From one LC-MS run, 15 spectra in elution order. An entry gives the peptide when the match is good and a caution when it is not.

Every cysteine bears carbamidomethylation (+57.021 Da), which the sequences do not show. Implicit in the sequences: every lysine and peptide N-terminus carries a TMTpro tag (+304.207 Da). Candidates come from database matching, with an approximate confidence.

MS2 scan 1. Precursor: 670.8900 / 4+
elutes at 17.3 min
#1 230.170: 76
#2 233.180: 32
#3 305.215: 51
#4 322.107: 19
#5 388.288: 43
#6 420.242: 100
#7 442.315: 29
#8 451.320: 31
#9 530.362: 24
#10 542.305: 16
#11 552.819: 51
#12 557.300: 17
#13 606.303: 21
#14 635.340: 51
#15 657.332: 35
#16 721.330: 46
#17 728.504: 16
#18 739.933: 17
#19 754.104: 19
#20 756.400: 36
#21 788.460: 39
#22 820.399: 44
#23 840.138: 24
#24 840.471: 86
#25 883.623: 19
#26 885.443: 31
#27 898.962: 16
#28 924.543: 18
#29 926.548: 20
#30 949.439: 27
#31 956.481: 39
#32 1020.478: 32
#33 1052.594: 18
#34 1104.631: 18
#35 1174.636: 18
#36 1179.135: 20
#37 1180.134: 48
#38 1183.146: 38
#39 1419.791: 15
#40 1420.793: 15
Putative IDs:
- DHDKPHQQSDKK picked at isotope +1 (0.99)
Calculated monoisotopic mass: 2678.5246 Da
Matched intensity: 31%
Fragment ions:
| m/z | ion |
|---|---|
| 451.32 | y1 |
| 883.62 | y2 |
| 442.32 | y2++ |
| 739.93 | y7++ |
| 788.46 | y8++ |
| 754.10 | y11+++ |
| 420.24 | b1 |
| 557.30 | b2 |
| 1104.63 | b4 |
| 552.82 | b4++ |
| 898.96 | b10++ |
| 305.22 | cleaved tag |

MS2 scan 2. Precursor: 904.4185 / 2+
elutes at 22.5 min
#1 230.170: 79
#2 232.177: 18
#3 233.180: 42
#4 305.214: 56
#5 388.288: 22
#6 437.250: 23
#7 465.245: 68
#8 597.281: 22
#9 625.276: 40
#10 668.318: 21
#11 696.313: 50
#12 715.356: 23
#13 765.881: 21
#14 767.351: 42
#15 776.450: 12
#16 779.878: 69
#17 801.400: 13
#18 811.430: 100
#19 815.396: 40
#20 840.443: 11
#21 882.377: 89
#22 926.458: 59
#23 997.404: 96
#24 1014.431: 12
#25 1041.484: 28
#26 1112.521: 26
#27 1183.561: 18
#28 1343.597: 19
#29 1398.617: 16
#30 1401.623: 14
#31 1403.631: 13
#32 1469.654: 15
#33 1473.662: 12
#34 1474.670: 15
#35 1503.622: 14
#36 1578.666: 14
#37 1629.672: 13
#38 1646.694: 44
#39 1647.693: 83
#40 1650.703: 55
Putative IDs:
- CCAADDKEAC (0.99)
Calculated monoisotopic mass: 1806.8196 Da
Matched intensity: 62%
Fragment ions:
| m/z | ion |
|---|---|
| 811.43 | y4 |
| 926.46 | y5 |
| 1041.48 | y6 |
| 1112.52 | y7 |
| 1183.56 | y8 |
| 1343.60 | y9 |
| 465.25 | b1 |
| 625.28 | b2 |
| 696.31 | b3 |
| 767.35 | b4 |
| 882.38 | b5 |
| 997.40 | b6 |
| 715.36 | b7++ |
| 779.88 | b8++ |
| 815.40 | b9++ |
| 437.25 | a1 |
| 597.28 | a2 |
| 668.32 | a3 |
| 305.21 | cleaved tag |

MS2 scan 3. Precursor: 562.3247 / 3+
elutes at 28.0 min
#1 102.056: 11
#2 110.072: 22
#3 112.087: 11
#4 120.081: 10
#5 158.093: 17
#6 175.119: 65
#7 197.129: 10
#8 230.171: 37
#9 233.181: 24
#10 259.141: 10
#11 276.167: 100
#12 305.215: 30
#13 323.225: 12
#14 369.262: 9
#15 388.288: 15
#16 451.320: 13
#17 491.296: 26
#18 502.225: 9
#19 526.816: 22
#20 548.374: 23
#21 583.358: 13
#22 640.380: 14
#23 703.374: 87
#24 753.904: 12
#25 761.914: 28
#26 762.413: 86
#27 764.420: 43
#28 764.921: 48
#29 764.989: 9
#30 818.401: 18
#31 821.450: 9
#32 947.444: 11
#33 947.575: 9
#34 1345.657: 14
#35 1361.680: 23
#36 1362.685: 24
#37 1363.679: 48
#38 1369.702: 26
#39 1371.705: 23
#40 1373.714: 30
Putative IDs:
- KEDALNETR picked at isotope +1 (0.99)
Calculated monoisotopic mass: 1682.9448 Da
Matched intensity: 43%
Fragment ions:
| m/z | ion |
|---|---|
| 175.12 | y1 |
| 276.17 | y2 |
| 703.37 | y6 |
| 818.40 | y7 |
| 947.44 | y8 |
| 369.26 | b1++ |
| 491.30 | b3++ |
| 526.82 | b4++ |
| 583.36 | b5++ |
| 640.38 | b6++ |
| 158.09 | y1-NH3 |
| 259.14 | y2-NH3 |
| 502.23 | y4-NH3 |
| 102.06 | imm E |
| 112.09 | imm R-NH3 |
| 305.22 | cleaved tag |

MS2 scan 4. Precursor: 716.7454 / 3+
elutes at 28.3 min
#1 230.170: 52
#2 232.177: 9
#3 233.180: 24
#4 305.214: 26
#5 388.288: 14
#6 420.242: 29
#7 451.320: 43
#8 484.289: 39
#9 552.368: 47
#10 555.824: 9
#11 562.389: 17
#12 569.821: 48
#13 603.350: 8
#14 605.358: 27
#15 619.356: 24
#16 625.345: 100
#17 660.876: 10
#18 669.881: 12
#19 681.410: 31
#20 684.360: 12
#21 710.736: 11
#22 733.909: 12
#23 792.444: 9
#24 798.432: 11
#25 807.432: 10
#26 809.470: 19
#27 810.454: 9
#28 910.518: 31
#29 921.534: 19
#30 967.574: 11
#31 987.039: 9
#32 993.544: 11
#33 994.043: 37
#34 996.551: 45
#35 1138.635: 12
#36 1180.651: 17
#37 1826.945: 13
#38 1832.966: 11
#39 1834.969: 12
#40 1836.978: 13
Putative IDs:
- DKDGNVTQETK picked at isotope +1 (0.99)
Calculated monoisotopic mass: 2146.2051 Da
Matched intensity: 52%
Fragment ions:
| m/z | ion |
|---|---|
| 451.32 | y1 |
| 552.37 | y2 |
| 681.41 | y3 |
| 809.47 | y4 |
| 910.52 | y5 |
| 1180.65 | y8 |
| 420.24 | b1 |
| 967.57 | b3 |
| 484.29 | b3++ |
| 1138.64 | b5 |
| 569.82 | b5++ |
| 619.36 | b6++ |
| 669.88 | b7++ |
| 733.91 | b8++ |
| 798.43 | b9++ |
| 792.44 | y4-NH3 |
| 660.88 | b7-H2O++ |
| 710.74 | prec-NH3+++ |
| 605.36 | int. KDG |
| 305.21 | cleaved tag |

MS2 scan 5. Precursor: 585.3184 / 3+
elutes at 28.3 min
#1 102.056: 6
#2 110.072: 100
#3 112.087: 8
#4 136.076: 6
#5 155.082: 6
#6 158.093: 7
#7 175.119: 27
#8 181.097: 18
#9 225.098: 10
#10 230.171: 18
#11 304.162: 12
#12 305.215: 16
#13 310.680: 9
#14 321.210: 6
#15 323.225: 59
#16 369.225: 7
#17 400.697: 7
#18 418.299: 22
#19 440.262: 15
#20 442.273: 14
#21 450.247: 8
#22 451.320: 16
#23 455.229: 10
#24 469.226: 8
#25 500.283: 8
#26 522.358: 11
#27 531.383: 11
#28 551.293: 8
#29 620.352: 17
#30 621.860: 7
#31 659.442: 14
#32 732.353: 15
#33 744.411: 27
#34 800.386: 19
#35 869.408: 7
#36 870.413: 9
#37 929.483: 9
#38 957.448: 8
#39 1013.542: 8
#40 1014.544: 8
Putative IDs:
- ILQHSHGIEEER picked at isotope +2 (0.99)
Calculated monoisotopic mass: 1750.9287 Da
Matched intensity: 45%
Fragment ions:
| m/z | ion |
|---|---|
| 175.12 | y1 |
| 304.16 | y2 |
| 732.35 | y6 |
| 869.41 | y7 |
| 418.30 | b1 |
| 531.38 | b2 |
| 659.44 | b3 |
| 442.27 | b5++ |
| 158.09 | y1-NH3 |
| 102.06 | imm E |
| 110.07 | imm H |
| 112.09 | imm R-NH3 |
| 305.22 | cleaved tag |
| 870.41 | y7 isotope |

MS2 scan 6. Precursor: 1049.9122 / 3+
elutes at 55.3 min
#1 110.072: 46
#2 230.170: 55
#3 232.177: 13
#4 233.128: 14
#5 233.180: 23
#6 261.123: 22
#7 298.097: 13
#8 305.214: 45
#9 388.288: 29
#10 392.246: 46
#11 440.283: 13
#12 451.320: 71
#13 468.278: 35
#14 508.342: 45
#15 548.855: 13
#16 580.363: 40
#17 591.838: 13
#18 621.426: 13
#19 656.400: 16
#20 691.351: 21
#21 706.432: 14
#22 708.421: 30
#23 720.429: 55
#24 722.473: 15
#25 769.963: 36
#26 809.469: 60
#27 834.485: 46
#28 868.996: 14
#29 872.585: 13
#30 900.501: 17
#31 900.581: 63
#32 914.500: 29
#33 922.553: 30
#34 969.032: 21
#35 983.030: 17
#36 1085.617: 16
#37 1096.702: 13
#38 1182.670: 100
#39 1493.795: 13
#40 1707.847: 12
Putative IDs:
- YKPVTNQVECHPYLTQEK picked at isotope +1 (0.99)
Calculated monoisotopic mass: 3145.7052 Da
Matched intensity: 71%
Fragment ions:
| m/z | ion |
|---|---|
| 451.32 | y1 |
| 580.36 | y2 |
| 708.42 | y3 |
| 809.47 | y4 |
| 922.55 | y5 |
| 1085.62 | y6 |
| 1182.67 | y7 |
| 591.84 | y7++ |
| 468.28 | b1 |
| 900.58 | b2 |
| 1096.70 | b4 |
| 548.86 | b4++ |
| 656.40 | b6++ |
| 720.43 | b7++ |
| 769.96 | b8++ |
| 834.49 | b9++ |
| 914.50 | b10++ |
| 983.03 | b11++ |
| 440.28 | a1 |
| 872.59 | a2 |
| 233.13 | int. PY-CO |
| 261.12 | int. PY |
| 298.10 | int. CH |
| 110.07 | imm H |
| 305.21 | cleaved tag |

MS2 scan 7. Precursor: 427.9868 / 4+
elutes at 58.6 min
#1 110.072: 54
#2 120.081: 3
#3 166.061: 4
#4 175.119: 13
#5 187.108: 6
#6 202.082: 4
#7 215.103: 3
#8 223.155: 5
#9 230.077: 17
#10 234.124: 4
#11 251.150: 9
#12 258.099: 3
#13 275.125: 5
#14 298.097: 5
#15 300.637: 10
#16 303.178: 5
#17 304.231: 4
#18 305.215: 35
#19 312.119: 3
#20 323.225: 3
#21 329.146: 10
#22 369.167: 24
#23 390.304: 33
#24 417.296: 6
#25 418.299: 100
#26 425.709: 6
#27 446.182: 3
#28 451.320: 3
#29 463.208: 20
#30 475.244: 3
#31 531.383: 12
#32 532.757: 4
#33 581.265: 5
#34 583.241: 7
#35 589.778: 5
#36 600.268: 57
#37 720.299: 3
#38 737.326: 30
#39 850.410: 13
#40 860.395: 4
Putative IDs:
- LINDVLHHCQR (0.99)
Calculated monoisotopic mass: 1707.9163 Da
Matched intensity: 93%
Fragment ions:
| m/z | ion |
|---|---|
| 175.12 | y1 |
| 303.18 | y2 |
| 463.21 | y3 |
| 600.27 | y4 |
| 300.64 | y4++ |
| 737.33 | y5 |
| 369.17 | y5++ |
| 850.41 | y6 |
| 425.71 | y6++ |
| 475.24 | y7++ |
| 532.76 | y8++ |
| 589.78 | y9++ |
| 418.30 | b1 |
| 531.38 | b2 |
| 446.18 | y3-NH3 |
| 583.24 | y4-NH3 |
| 720.30 | y5-NH3 |
| 581.27 | y9-NH3++ |
| 390.30 | a1 |
| 187.11 | int. DV-CO |
| 202.08 | int. ND-CO |
| 215.10 | int. DV |
| 223.16 | int. LH-CO |
| 230.08 | int. ND |
| 251.15 | int. LH |
| 275.13 | int. HH |
| 298.10 | int. HC |
| 329.15 | int. NDV |
| 110.07 | imm H |
| 305.22 | cleaved tag |

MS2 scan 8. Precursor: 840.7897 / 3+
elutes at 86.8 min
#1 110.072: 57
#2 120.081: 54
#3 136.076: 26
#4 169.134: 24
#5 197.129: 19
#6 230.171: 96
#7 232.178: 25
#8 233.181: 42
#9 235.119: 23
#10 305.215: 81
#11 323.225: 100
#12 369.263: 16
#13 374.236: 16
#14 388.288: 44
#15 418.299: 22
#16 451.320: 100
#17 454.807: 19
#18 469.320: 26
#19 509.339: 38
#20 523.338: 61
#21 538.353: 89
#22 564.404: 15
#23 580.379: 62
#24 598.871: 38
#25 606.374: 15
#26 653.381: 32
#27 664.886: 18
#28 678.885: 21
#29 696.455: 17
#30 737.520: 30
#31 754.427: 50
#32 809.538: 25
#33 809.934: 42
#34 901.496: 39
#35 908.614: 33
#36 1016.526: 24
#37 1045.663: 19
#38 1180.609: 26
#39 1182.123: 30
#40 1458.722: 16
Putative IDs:
- KISMQCFDFTDSK picked at isotope +1 (0.99)
Calculated monoisotopic mass: 2518.3382 Da
Matched intensity: 42%
Fragment ions:
| m/z | ion |
|---|---|
| 451.32 | y1 |
| 538.35 | y2 |
| 653.38 | y3 |
| 754.43 | y4 |
| 901.50 | y5 |
| 1016.53 | y6 |
| 737.52 | b1 |
| 369.26 | b1++ |
| 469.32 | b3++ |
| 598.87 | b5++ |
| 678.89 | b6++ |
| 809.93 | b8++ |
| 120.08 | imm F |
| 305.22 | cleaved tag |

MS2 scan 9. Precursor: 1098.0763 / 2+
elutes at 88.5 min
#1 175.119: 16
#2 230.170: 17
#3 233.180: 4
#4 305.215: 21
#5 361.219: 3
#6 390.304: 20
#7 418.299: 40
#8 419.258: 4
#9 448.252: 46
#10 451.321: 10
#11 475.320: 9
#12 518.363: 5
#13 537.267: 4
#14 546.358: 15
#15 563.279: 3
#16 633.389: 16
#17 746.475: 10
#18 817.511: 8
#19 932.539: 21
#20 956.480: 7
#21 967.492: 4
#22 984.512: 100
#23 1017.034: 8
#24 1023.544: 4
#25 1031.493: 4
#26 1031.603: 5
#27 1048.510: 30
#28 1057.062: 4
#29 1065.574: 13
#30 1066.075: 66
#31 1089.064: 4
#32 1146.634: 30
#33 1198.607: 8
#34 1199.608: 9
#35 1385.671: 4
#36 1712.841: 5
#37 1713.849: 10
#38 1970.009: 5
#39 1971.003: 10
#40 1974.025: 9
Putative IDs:
- IGASLADVDPM[Oxidation]QLDSSVR picked at isotope +1 (0.98)
Calculated monoisotopic mass: 2193.1272 Da
Matched intensity: 85%
Fragment ions:
| m/z | ion |
|---|---|
| 175.12 | y1 |
| 361.22 | y3 |
| 448.25 | y4 |
| 563.28 | y5 |
| 1048.51 | y9 |
| 418.30 | b1 |
| 475.32 | b2 |
| 546.36 | b3 |
| 633.39 | b4 |
| 746.48 | b5 |
| 817.51 | b6 |
| 932.54 | b7 |
| 1031.60 | b8 |
| 1146.63 | b9 |
| 984.51 | y9-CH4SO |
| 1031.49 | y9-NH3 |
| 1198.61 | y11-CH4SO |
| 1712.84 | y17-CH4SO |
| 390.30 | a1 |
| 518.36 | a3 |
| 1065.57 | prec-CH4SO++ |
| 1089.06 | prec-NH3++ |
| 305.22 | cleaved tag |
| 1066.08 | prec-CH4SO++ isotope |
| 1199.61 | y11-CH4SO isotope |
| 1713.85 | y17-CH4SO isotope |

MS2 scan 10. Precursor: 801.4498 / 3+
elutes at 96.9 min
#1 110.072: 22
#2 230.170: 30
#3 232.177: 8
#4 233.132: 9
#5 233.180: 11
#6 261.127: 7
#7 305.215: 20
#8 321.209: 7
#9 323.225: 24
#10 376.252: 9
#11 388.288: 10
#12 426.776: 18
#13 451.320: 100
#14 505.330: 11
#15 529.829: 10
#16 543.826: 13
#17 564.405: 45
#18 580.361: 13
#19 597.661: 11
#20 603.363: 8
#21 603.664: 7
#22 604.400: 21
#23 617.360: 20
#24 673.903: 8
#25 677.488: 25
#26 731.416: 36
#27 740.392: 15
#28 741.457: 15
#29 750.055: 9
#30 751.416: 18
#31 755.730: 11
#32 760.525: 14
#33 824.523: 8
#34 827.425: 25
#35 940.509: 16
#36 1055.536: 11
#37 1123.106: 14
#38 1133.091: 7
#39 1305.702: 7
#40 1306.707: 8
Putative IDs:
- KDSFFLDLSCEK picked at isotope +1 (0.99)
Calculated monoisotopic mass: 2400.3181 Da
Matched intensity: 43%
Fragment ions:
| m/z | ion |
|---|---|
| 451.32 | y1 |
| 580.36 | y2 |
| 740.39 | y3 |
| 827.43 | y4 |
| 940.51 | y5 |
| 1055.54 | y6 |
| 426.78 | b2++ |
| 543.83 | b4++ |
| 617.36 | b5++ |
| 673.90 | b6++ |
| 731.42 | b7++ |
| 305.22 | cleaved tag |

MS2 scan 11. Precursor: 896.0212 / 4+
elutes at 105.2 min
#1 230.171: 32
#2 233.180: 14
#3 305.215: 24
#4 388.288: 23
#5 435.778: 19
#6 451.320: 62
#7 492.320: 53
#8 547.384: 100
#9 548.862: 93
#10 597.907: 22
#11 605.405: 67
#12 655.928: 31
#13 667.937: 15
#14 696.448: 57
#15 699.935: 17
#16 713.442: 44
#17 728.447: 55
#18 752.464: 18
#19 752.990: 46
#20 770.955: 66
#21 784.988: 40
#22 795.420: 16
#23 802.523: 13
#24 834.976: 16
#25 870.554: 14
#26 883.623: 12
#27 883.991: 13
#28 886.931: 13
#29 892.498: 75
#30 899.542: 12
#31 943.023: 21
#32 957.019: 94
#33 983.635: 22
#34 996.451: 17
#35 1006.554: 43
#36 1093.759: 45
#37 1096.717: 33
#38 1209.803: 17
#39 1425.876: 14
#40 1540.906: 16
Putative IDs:
- RPNVVLLLTDDQDEVLGGM[Oxidation]TPLKK picked at isotope +1 (0.99)
Calculated monoisotopic mass: 3579.0527 Da
Matched intensity: 86%
Fragment ions:
| m/z | ion |
|---|---|
| 451.32 | y1 |
| 883.62 | y2 |
| 1093.76 | y4 |
| 547.38 | y4++ |
| 597.91 | y5++ |
| 699.94 | y7++ |
| 728.45 | y8++ |
| 784.99 | y9++ |
| 870.55 | b5 |
| 435.78 | b5++ |
| 983.64 | b6 |
| 492.32 | b6++ |
| 1096.72 | b7 |
| 548.86 | b7++ |
| 1209.80 | b8 |
| 605.41 | b8++ |
| 655.93 | b9++ |
| 1425.88 | b10 |
| 713.44 | b10++ |
| 1540.91 | b11 |
| 770.96 | b11++ |
| 892.50 | b13++ |
| 957.02 | b14++ |
| 1006.55 | b15++ |
| 667.94 | y7-CH4SO++ |
| 696.45 | y8-CH4SO++ |
| 752.99 | y9-CH4SO++ |
| 883.99 | b13-NH3++ |
| 305.22 | cleaved tag |

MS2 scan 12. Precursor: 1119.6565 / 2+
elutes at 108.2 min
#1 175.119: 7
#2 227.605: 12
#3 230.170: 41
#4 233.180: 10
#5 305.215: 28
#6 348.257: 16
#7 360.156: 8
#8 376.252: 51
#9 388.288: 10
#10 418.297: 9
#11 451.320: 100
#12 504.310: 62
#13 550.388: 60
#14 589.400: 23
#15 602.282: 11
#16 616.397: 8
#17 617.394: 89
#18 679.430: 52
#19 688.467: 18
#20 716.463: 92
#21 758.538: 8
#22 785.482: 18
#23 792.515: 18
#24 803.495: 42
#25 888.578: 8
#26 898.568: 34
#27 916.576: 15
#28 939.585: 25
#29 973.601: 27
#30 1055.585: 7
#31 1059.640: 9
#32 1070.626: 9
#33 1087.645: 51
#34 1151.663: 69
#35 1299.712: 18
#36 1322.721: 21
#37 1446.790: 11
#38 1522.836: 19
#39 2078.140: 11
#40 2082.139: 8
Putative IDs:
- AQLVSLGNPDFIEVK (0.99)
Calculated monoisotopic mass: 2237.2917 Da
Matched intensity: 88%
Fragment ions:
| m/z | ion |
|---|---|
| 451.32 | y1 |
| 550.39 | y2 |
| 679.43 | y3 |
| 792.52 | y4 |
| 939.59 | y5 |
| 1151.66 | y7 |
| 1322.72 | y9 |
| 1522.84 | y11 |
| 376.25 | b1 |
| 504.31 | b2 |
| 617.39 | b3 |
| 716.46 | b4 |
| 803.50 | b5 |
| 916.58 | b6 |
| 973.60 | b7 |
| 1087.65 | b8 |
| 1299.71 | b10 |
| 1446.79 | b11 |
| 785.48 | b5-H2O |
| 898.57 | b6-H2O |
| 1070.63 | b8-NH3 |
| 348.26 | a1 |
| 589.40 | a3 |
| 688.47 | a4 |
| 888.58 | a6 |
| 360.16 | int. PDF |
| 602.28 | int. PDFIE |
| 305.22 | cleaved tag |

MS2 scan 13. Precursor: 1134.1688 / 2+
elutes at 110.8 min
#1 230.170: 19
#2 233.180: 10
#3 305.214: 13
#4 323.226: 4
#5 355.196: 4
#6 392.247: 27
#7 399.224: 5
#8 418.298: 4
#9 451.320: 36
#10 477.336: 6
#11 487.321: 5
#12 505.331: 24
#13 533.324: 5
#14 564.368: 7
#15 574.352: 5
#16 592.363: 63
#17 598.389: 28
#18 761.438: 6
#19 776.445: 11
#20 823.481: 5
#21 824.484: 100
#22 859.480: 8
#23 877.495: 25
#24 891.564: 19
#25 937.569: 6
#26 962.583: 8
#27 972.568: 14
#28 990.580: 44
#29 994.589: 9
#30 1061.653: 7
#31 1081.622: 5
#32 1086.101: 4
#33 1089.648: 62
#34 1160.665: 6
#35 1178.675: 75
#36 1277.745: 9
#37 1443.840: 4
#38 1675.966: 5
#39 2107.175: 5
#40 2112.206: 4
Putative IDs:
- SLSPSTLVPSGLPEFK (0.90)
Calculated monoisotopic mass: 2266.3070 Da
Matched intensity: 88%
Fragment ions:
| m/z | ion |
|---|---|
| 451.32 | y1 |
| 598.39 | y2 |
| 824.48 | y4 |
| 937.57 | y5 |
| 994.59 | y6 |
| 1081.62 | y7 |
| 1178.68 | y8 |
| 1277.75 | y9 |
| 1675.97 | y13 |
| 392.25 | b1 |
| 505.33 | b2 |
| 592.36 | b3 |
| 776.45 | b5 |
| 877.50 | b6 |
| 990.58 | b7 |
| 1089.65 | b8 |
| 1443.84 | b12 |
| 1160.67 | y8-H2O |
| 487.32 | b2-H2O |
| 574.35 | b3-H2O |
| 859.48 | b6-H2O |
| 972.57 | b7-H2O |
| 477.34 | a2 |
| 564.37 | a3 |
| 962.58 | a7 |
| 1061.65 | a8 |
| 355.20 | int. PSGL |
| 399.22 | int. PSTL |
| 305.21 | cleaved tag |

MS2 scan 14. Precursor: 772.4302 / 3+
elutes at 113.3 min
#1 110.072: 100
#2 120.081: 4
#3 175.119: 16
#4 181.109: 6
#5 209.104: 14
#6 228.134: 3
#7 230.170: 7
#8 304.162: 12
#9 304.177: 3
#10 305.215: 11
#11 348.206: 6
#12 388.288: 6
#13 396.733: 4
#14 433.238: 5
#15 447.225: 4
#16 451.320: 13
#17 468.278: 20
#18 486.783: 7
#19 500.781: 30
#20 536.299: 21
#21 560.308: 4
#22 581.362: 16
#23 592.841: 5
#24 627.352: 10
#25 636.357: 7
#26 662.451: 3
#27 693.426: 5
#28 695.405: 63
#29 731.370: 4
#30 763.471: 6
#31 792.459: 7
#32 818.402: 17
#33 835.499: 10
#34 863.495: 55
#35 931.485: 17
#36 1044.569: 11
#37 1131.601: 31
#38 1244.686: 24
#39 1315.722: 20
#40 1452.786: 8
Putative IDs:
- YINPAHAISLLSALNEER (0.99)
Calculated monoisotopic mass: 2314.2606 Da
Matched intensity: 87%
Fragment ions:
| m/z | ion |
|---|---|
| 175.12 | y1 |
| 304.16 | y2 |
| 731.37 | y6 |
| 818.40 | y7 |
| 931.49 | y8 |
| 1044.57 | y9 |
| 1131.60 | y10 |
| 1244.69 | y11 |
| 1315.72 | y12 |
| 1452.79 | y13 |
| 468.28 | b1 |
| 581.36 | b2 |
| 695.41 | b3 |
| 792.46 | b4 |
| 863.50 | b5 |
| 500.78 | b6++ |
| 536.30 | b7++ |
| 592.84 | b8++ |
| 636.36 | b9++ |
| 627.35 | b9-H2O++ |
| 835.50 | a5 |
| 181.11 | int. AH-CO |
| 209.10 | int. AH |
| 228.13 | int. IN |
| 110.07 | imm H |
| 305.22 | cleaved tag |

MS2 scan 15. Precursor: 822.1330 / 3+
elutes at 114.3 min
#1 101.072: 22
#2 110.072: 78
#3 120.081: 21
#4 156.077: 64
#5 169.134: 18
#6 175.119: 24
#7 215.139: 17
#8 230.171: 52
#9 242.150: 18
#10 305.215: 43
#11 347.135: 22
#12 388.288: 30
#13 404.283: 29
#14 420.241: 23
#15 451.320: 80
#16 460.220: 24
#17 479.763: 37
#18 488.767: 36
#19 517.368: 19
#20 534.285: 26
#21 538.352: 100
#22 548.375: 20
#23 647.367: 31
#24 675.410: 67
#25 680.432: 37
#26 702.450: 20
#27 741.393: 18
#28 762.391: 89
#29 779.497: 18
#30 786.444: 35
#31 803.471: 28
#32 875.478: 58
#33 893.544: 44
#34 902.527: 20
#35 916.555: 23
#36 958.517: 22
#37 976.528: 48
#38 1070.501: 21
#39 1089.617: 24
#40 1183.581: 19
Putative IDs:
- VLYVGGLAEEVDDKVLH (0.75)
- something unlisted (0.25)
Fragment ions:
| m/z | ion |
|---|---|
| 156.08 | y1 |
| 404.28 | b1 |
| 517.37 | b2 |
| 680.43 | b3 |
| 779.50 | b4 |
| 893.54 | b6 |
| 1089.62 | b15-H2O++ |
| 242.15 | int. GLA |
| 110.07 | imm H |
| 305.22 | cleaved tag |

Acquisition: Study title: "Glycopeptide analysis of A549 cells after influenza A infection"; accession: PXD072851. Host proteins cross-linked to influenza A haemagglutinin were knocked down by siRNA in A549 cells, and the effect on the host proteome and on haemagglutinin glycosylation after infection was measured. Full proteome and glycopeptide-enriched samples were TMT-labelled, pooled and pre-fractionated before LC-MS/MS; these runs are full-proteome fractions of one TMT set. Cells lysed in strong lysis buffer, trypsin digestion, TMT labelling, glycopeptide enrichment with phenylboronic acid beads (glyco proteome), off-line pre-fractionation, nano-LC-MS/MS on Orbitrap (Q Exactive Plus / Exploris 480). Sample details: organism: Homo sapiens; influenza A virus; strain: A549; material: cells; fraction: F14. Protease for the digest: trypsin. Peptides were fragmented with HCD.